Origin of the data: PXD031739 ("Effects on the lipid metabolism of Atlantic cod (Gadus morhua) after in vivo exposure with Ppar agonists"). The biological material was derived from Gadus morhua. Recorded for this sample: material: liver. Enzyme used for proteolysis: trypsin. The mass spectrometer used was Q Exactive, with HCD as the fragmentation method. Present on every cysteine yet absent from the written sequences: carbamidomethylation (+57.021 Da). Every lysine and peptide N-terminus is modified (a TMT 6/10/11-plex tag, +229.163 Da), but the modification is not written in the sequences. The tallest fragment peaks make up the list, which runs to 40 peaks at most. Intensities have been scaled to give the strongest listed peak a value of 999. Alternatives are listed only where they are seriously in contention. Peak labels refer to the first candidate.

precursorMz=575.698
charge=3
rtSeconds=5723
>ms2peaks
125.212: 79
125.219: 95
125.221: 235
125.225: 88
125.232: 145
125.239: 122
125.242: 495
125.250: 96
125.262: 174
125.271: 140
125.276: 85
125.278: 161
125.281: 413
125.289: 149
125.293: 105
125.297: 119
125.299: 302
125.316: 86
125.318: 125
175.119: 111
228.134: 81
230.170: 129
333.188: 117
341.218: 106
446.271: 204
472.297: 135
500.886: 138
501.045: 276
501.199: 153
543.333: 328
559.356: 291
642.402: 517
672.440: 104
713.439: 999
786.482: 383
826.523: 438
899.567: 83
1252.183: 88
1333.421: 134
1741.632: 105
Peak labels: 713.439: b_5; 642.402: b_4; 826.523: b_6; 786.482: y_7; 543.333: b_3; 559.356: y_5; 446.271: y_4; 472.297: b_2; 230.170: tag ion; 333.188: y_3; 175.119: y_1; 341.218: int LIN; 672.440: y_6; 899.567: y_8; 228.134: int IN
Proposed peptide: LEAVALINLLLSAR 99%
Mods: only the fixed ones; Calculated monoisotopic mass: 1724.0763 Da; Matched intensity: 50%; Bonds covered: 11 of 13; Protein match: asparaginase (A0A8C5FU71); Taxon: Gadus morhua; Observed mass: 1724.072 Da